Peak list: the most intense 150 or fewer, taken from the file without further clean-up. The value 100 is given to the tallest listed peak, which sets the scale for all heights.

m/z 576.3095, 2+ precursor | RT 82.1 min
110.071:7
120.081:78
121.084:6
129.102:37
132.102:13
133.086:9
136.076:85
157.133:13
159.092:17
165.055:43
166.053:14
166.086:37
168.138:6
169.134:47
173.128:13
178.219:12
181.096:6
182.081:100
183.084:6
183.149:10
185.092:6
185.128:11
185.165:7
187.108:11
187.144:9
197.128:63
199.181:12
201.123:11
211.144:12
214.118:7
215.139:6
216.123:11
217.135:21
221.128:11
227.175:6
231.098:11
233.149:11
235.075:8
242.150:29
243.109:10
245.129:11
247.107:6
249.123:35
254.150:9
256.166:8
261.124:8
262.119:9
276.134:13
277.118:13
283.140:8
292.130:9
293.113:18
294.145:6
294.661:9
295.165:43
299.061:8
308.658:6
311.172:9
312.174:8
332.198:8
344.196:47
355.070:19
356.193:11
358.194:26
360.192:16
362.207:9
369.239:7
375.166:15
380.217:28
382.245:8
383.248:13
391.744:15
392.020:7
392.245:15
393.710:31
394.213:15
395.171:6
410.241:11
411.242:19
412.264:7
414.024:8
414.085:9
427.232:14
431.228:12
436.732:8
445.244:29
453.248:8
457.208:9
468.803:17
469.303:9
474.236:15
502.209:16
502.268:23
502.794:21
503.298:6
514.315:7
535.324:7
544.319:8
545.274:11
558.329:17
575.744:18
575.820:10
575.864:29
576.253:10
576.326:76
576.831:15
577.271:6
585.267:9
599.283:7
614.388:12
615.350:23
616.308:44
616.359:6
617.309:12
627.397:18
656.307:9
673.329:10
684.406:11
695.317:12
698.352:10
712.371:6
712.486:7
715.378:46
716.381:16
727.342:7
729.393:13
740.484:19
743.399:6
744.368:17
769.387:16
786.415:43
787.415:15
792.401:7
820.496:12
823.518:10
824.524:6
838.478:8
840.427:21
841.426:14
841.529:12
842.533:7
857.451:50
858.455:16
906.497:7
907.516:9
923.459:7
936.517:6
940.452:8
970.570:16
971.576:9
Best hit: IQNPYVAALY
Confidence in the match: 0.99
Modifications: none | Precursor mass error: +1.9 ppm | Bond coverage: 8 of 9 | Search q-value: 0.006 | From protein: Phospholipid phosphatase 3 (PLPP3, O14495) | Protein positions: 118-127 | Species: Homo sapiens | Observed mass: 1150.604 Da | Order not shown by the fragments: I1-Q2
Annotated peaks: 136.076 (imm Y), 182.081 (y1), 183.084 (y1 13C), 242.150 (b2), 256.166 (int AAL), 295.165 (y2), 356.193 (b3), 360.192 (int PYV), 375.166 (int NPY), 431.228 (int PYVA), 453.248 (b4), 474.236 (int NPYV), 502.268 (int PYVAA), 599.283 (b5-NH3), 615.350 (int PYVAAL), 616.308 (b5), 616.359 (int PYVAAL 13C), 617.309 (b5 13C), 698.352 (b6-NH3), 715.378 (b6), 716.381 (b6 13C), 769.387 (b7-NH3), 786.415 (b7), 787.415 (b7 13C), 840.427 (b8-NH3), 841.426 (b8-NH3 13C), 857.451 (b8), 858.455 (b8 13C)

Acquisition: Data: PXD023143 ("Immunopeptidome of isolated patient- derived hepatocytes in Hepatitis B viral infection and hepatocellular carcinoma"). In terms of species, the sample is from Homo sapiens. Sample conditions: extract: HLA-I bound peptides (immunoprecipitation). The workflow contained no protease digestion step. Instrument = Orbitrap Fusion Lumos; fragmentation = HCD.